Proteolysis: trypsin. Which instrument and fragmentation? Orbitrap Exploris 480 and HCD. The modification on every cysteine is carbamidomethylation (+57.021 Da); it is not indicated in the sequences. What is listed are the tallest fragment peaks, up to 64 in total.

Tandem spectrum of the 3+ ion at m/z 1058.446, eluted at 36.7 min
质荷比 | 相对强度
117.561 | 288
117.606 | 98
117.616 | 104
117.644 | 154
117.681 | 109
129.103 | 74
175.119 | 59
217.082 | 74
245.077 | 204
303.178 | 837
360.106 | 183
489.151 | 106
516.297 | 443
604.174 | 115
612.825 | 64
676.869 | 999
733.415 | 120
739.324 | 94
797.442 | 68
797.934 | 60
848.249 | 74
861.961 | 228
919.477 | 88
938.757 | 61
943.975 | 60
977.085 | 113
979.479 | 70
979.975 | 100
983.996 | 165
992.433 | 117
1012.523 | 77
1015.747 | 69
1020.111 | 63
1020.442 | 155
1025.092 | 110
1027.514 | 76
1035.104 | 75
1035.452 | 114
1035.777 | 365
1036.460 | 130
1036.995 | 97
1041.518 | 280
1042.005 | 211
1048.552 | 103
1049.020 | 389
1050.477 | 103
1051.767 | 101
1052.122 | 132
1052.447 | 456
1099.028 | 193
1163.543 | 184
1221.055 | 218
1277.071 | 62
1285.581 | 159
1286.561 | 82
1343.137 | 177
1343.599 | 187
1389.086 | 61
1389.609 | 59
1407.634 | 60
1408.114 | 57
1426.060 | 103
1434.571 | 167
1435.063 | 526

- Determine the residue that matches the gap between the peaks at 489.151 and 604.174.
  The separation is 115.023, consistent with aspartate (D) at residue mass 115.027.

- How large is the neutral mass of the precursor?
  M = (m/z − 1.00728) × 3 = 3172.316 Da.

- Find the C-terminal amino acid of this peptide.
  Lysine (K).

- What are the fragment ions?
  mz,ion
516.30,y9++
676.87,y12++ +PSH
733.42,y13++ +I
797.44,y14++ +Q
861.96,y15++ +E
919.48,y16++ +D
984.00,y17++ +E
1041.52,y18++ +D
1099.03,y19++ +D
1163.54,y20++ +E
1221.06,y21++ +D
1285.58,y22++ +E
1407.63,y24++ +ED
977.09,y25+++ +D
245.08,b2 +DE
360.11,b3 +D
489.15,b4 +E
604.17,b5 +D
848.25,b7 +ED
129.10,y1-H2O
1277.07,y22-NH3++
217.08,a2
1052.45,precursor-H2O+++

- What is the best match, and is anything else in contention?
  DEDEDEDEDDEDEQIPSHPPRRPSHGK 99%